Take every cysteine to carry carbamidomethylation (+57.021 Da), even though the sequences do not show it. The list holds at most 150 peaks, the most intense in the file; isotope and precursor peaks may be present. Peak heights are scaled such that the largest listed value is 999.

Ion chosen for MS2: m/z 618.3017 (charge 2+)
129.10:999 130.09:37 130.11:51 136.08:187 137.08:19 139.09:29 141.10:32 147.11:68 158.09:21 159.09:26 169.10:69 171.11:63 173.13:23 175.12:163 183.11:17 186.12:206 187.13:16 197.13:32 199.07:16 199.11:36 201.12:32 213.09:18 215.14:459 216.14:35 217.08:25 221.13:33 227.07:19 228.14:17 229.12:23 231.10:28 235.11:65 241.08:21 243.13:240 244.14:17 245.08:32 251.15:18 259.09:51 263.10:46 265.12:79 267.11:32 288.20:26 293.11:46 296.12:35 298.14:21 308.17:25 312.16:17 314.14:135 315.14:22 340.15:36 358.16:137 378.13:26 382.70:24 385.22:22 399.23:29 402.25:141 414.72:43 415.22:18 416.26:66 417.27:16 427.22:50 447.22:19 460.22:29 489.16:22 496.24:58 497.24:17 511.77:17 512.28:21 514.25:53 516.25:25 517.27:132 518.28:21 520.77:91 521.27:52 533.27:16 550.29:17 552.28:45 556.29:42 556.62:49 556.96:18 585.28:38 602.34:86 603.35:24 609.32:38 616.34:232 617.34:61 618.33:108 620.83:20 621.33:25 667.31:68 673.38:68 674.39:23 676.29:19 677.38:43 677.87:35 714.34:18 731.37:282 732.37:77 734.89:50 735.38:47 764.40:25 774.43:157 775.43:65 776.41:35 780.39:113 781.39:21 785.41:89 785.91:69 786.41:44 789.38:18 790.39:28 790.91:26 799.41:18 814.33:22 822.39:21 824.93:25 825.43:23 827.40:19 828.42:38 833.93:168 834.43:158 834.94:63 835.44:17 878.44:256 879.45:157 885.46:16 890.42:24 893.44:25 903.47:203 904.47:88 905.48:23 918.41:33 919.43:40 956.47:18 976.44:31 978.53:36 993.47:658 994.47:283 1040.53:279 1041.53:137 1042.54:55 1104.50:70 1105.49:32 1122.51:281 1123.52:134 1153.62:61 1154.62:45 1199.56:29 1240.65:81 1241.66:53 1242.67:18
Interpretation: IEDFDVDNIR
Probability correct: 99%
Lower-ranked matches: none close
Molecular formula: C53H82N14O20; Calculated monoisotopic mass: 1234.5830 Da; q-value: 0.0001; Observed mass: 1234.589 Da; Residues whose order the peaks leave open: none
Peak identities: 175.12 y1, 288.20 y2, 402.25 y3, 517.27 y4, 616.34 y5, 731.37 y6, 878.44 y7, 993.47 y8, 497.24 y8^2+, 1122.51 y9, 243.13 b2, 358.16 b3, 158.09 y1-NH3, 385.22 y3-NH3, 714.34 y6-NH3, 976.44 y8-NH3, 1104.50 y9-H2O, 340.15 b3-H2O, 215.14 a2, 378.13 internal DFD, 216.14 a2 isotope, 244.14 b2 isotope, 518.28 y4 isotope, 617.34 y5 isotope, 732.37 y6 isotope, 879.45 y7 isotope, 994.47 y8 isotope, 1105.49 y9-H2O isotope, 1123.52 y9 isotope
Apparently also in the isolation window: GKPTDLSIHETAWGLAR (3+), giving 186.12 b2, 416.26 y4, 602.34 y5, 673.38 y6, 774.43 y7, 903.47 y8, 1040.53 y9, 1153.62 y10, 1240.65 y11

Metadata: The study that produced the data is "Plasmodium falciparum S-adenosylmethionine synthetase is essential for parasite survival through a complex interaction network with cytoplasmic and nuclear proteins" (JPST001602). The peptides come from proteins digested with trypsin. Fragmentation method: HCD.